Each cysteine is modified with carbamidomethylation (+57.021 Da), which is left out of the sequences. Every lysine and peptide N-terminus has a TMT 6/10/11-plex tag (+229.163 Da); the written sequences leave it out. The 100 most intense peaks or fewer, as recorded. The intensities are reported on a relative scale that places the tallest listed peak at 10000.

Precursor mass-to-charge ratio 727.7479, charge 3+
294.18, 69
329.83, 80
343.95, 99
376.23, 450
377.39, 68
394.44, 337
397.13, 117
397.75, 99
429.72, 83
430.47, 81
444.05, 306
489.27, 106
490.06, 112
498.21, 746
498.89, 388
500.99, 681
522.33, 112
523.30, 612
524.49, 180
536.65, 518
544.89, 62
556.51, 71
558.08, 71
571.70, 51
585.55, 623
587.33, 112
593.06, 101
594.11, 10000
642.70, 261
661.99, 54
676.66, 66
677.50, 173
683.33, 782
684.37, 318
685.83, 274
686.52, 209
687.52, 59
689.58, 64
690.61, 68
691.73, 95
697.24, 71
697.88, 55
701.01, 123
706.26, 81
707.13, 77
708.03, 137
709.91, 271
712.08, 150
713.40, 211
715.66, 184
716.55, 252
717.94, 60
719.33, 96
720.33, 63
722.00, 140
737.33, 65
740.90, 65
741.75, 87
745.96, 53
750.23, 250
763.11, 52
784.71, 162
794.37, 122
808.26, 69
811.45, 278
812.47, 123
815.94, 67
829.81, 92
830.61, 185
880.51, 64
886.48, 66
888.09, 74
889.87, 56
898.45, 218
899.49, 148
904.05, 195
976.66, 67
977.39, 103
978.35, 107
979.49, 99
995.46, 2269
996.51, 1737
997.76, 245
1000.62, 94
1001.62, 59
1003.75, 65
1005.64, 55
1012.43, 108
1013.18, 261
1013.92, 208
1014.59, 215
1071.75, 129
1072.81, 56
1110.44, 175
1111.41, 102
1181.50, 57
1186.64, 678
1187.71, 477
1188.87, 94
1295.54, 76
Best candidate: KVTVNADPSQCFK
Est. probability: 99%
Other contenders: none
Modified residues: only the fixed ones
Elemental formula: C88[13C]12H164N21[15N]3O27S
Calculated monoisotopic mass: 2180.2232 Da
Error: -0.6 ppm
Share of listed intensity explained: 67%
Backbone bonds with an ion: 9 of 12
Measured neutral mass: 2180.222 Da
Residues the ladder does not order: K1-V2, V4-N5, A6-D7
Identified fragments: y1 = 376.23, y1 iso1 = 377.39, b3++ = 394.44, y6++ = 498.21, b5++ = 500.99, y2 = 523.30, y2 iso1 = 524.49, b7++ = 594.11, y3 = 683.33, y3 iso1 = 684.37, b9++ = 685.83, b2 = 686.52, b2 iso1 = 687.52, y4 = 811.45, y4 iso1 = 812.47, y5 = 898.45, y5 iso1 = 899.49, y6 = 995.46, y6 iso1 = 996.51, b7 = 1186.64, b7 iso1 = 1187.71

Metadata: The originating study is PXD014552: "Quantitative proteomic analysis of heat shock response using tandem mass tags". Biological source: Saccharomyces cerevisiae. Experimental condition: run type: fraction series; method: TMT 2-plex, multinotch SPS-MS3, Orbitrap Fusion; fraction: super-fraction 12. Fragment masses are of low resolution, good to about 0.5 m/z.